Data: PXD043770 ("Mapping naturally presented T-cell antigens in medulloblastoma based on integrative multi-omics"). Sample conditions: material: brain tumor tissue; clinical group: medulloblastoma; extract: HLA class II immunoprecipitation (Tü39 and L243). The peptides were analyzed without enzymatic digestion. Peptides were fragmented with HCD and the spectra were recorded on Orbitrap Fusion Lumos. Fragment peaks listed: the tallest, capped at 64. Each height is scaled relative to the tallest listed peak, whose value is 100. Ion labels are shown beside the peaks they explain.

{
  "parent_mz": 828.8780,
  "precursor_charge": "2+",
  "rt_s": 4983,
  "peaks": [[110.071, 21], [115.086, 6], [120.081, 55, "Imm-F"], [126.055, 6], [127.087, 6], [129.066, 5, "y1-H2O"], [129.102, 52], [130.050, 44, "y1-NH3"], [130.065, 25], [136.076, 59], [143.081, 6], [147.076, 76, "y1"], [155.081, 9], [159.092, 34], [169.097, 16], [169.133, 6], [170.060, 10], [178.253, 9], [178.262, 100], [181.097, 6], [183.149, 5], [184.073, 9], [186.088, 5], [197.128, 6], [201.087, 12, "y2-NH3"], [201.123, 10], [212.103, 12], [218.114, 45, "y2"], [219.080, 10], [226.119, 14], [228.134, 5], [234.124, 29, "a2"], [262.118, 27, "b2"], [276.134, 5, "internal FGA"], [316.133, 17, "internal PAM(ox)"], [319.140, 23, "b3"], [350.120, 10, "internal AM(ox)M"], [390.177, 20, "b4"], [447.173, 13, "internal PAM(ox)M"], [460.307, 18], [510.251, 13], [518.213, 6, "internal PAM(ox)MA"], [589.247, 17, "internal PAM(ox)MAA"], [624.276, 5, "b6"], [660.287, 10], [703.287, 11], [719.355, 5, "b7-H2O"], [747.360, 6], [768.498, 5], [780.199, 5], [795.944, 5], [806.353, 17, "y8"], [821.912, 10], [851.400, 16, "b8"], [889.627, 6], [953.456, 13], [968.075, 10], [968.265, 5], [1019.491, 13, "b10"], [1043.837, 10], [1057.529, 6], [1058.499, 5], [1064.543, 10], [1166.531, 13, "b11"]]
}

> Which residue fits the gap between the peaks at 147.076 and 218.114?
Gap of 71.038 observed, consistent with residue mass 71.037 for alanine (A).

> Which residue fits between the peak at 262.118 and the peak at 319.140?
It works out to 57.022, which fits glycine (G) (residue mass 57.021).

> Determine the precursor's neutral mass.
By the relation M = (m/z − 1.00728) × 2, M is 1655.741 Da.

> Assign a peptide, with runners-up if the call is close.
1) NFGAFSINPAM(ox)MAAAQ - high, 90%
2) NFGAFSINPAMM(ox)AAAQ - very low, 5%

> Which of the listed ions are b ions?
b2, b3, b4, b6, b8, b10 and b11.

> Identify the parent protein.
TAR DNA-binding protein 43 (TARDBP, Q13148), residues 312 to 327.

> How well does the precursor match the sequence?
Calculation gives m/z 828.8791, hence an error of -1.3 ppm.